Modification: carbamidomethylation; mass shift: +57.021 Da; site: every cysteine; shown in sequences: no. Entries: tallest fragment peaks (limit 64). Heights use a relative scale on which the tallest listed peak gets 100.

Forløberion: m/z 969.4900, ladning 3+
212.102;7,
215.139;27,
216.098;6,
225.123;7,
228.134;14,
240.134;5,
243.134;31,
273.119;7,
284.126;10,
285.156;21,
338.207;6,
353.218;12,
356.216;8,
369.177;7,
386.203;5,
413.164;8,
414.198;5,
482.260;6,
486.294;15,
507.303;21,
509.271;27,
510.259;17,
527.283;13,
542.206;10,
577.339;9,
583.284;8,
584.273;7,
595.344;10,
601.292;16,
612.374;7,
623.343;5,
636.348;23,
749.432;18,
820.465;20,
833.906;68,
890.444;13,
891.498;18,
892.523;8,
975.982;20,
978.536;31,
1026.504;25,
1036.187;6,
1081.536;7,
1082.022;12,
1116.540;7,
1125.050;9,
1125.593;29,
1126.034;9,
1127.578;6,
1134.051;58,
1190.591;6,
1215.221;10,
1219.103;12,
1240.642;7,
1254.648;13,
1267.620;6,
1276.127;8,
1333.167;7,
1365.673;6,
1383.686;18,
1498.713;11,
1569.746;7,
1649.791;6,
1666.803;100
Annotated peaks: 507.30 y(4), 636.35 y(5), 749.43 y(6), 820.47 y(7), 891.50 y(8), 978.54 y(9), 1125.59 y(10), 1254.65 y(11), 1383.69 y(12), 1498.71 y(13), 1569.75 y(14), 1666.80 y(15), 833.91 y(15)(2+), 890.44 y(16)(2+), 975.98 y(18)(2+), 1026.50 y(19)(2+), 1134.05 y(21)(2+), 1190.59 y(22)(2+), 1219.10 y(23)(2+), 1276.13 y(24)(2+), 243.13 b(2), 356.22 b(3), 527.28 b(5), 1127.58 b(11), 1240.64 b(12), 1365.67 y(12)-H2O, 1649.79 y(15)-NH3, 1081.54 y(20)-H2O(2+), 1082.02 y(20)-NH3(2+), 1125.05 y(21)-H2O(2+), 1267.62 y(24)-NH3(2+), 225.12 b(2)-H2O, 338.21 b(3)-H2O, 509.27 b(5)-H2O, 510.26 b(5)-NH3, 623.34 b(6)-NH3, 215.14 a(2), 216.10 SQ internal, 228.13 LN internal, 273.12 TGN internal, 284.13 PAD internal, 285.16 LNG internal, 386.20 GISQ internal, 413.16 PADE internal, 542.21 PADEE internal
Proposed peptide: ELLNGISQTGNLPADEEFSAAIEGFKR
Conf.: secure, 99%
Calculated monoisotopic mass: 2905.4458 Da
Explained intensity: 83%
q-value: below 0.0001
Protein match: ATP synthase subunit alpha (atpA, A0ABM5M297)
Protein's organism: Bacillus atrophaeus
Order taken from the database: E1-L2, S7-Q8, G10-N11, G24-R27

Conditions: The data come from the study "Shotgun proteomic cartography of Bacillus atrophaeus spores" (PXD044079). Sampled organism(s): Bacillus atrophaeus ATCC 9372. Sample details: strain: ATCC 9372; material: spores; extract: SDS-PAGE single band, trypsin digest. Digestion enzyme: trypsin. MS/MS acquired on Q Exactive HF.